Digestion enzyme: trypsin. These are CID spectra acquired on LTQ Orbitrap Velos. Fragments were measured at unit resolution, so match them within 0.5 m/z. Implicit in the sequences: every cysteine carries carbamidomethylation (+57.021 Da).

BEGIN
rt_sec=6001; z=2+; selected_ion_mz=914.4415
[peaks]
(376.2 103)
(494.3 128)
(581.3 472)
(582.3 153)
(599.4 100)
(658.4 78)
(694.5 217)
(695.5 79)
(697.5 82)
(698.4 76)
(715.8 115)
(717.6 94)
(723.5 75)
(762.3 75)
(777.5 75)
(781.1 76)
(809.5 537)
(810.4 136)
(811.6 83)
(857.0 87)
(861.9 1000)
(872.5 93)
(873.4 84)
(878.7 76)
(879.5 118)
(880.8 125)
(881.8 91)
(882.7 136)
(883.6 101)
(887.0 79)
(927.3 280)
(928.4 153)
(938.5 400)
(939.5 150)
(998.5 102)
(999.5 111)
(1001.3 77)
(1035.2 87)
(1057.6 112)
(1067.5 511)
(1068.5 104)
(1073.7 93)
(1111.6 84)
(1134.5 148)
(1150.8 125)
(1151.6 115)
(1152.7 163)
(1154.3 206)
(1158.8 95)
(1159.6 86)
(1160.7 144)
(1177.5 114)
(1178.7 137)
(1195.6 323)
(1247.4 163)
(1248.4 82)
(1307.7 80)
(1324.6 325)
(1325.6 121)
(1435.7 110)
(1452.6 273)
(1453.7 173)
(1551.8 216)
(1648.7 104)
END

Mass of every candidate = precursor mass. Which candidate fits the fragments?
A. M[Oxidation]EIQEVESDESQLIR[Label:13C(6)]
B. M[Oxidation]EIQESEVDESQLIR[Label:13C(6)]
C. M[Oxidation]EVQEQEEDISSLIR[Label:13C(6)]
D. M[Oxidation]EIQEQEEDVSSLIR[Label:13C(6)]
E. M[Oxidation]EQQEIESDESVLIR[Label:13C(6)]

Answer: C
Looking at matched b and y ions, we get 1 for A, 1 for B, 13 for C, 4 for D and 1 for E.

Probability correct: 99%
Matched peaks:
m/z 376.2: b3
m/z 494.3: y4
m/z 581.3: y5
m/z 582.3: y5 M+1
m/z 694.5: y6
m/z 695.5: y6 M+1
m/z 809.5: y7
m/z 810.4: y7 M+1
m/z 938.5: y8
m/z 939.5: y8 M+1
m/z 1001.3: b8-H2O
m/z 1067.5: y9
m/z 1068.5: y9 M+1
m/z 1134.5: b9
m/z 1177.5: y10-H2O
m/z 1195.6: y10
m/z 1247.4: b10
m/z 1248.4: b10 M+1
m/z 1324.6: y11
m/z 1325.6: y11 M+1
m/z 1435.7: y12-NH3
m/z 1452.6: y12
m/z 1453.7: y12 M+1
m/z 1551.8: y13